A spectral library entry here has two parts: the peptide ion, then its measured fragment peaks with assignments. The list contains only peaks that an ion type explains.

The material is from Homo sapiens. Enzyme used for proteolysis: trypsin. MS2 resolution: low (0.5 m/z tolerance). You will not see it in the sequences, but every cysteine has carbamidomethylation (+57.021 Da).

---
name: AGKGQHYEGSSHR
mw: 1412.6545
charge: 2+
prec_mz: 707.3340
mass_to_charge: [129.14,175.12,257.10,296.09,312.16,314.11,399.14,425.13,442.19,443.21,486.66,543.17,544.17,551.22,561.33,579.20,643.22,672.13,698.21,699.23,742.35,835.30,836.23,871.29,972.34,973.34,1157.46,1158.43,1239.52]
h: [71,71,17,15,9,34,11,9,32,9,34,60,24,23,10,97,54,89,45,88,20,90,25,15,100,59,46,27,11]
ann: ["b2","y1","b3","b4-H2O","y2","b4","y3","b5-NH3","b5","b5 isotope","y8 2+","y5","y5 isotope","a6 or y9 2+","b6-H2O","b6","y11 2+","y6","prec-H2O 2+","prec-NH3 2+","b7","y7","y7 isotope","b8","y8","y8 isotope","y10","y10 isotope","b12"]
Assignment confidence: 99%